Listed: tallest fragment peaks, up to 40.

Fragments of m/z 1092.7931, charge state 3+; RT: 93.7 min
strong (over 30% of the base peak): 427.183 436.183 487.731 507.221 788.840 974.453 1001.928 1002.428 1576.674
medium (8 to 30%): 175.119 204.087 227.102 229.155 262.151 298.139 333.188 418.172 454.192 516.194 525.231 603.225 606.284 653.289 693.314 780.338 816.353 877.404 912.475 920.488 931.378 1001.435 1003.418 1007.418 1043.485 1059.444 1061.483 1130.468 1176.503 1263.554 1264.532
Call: (-17.03)-QPGSTAQYDAGAGSPEAEPTDSDSPPSSSADASR
Conf.: very high, 99%
Close rivals: -
Modified residues: cyclisation to pyroglutamate on the N-terminus
Theoretical neutral mass: 3275.3610 Da
Matched intensity: 85%
Protein's organism: Homo sapiens
Neutral mass: 3275.357 Da
Stretches of unproven order: Q1-T5, A10-G11, G13-S14, P15-E18, P19-D21, P26-S27, S29-D31
Fragment ions:
y10++ 487.731
y16++ 788.840
y20++ M+1 1002.428
y10+ 974.453
y16+ 1576.674
y20++ 1001.928
b5-H2O+ 436.183
PEAE internal 427.183
b6-H2O+ 507.221
b8+ 816.353
y11+ 1061.483
b7+ 653.289
b6+ 525.231
y9+ 877.404
PTDSDS internal 603.225
y13+ 1263.554
b5+ 454.192
b11+ 1059.444
PTDSD internal 516.194
PE internal 227.102
y3+ 333.188
y2+ 262.151
y7+ 693.314
PEA internal 298.139
y6+ 606.284
b12+ 1130.468
y12+ 1176.503
b9+ 931.378
y11-H2O+ 1043.485
y1+ 175.119

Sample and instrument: Derived from Homo sapiens. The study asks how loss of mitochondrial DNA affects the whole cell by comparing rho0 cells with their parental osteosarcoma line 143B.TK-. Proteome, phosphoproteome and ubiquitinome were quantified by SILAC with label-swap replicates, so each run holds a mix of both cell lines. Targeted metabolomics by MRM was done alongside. Sample details: material: cells; strain: 143B.TK- and its rho0 derivative (mixed); method: SILAC labelling, Q Exactive; silac mix: rho0 cells versus parental 143B.TK- cells. The protease here was trypsin. Fragmentation was carried out by HCD.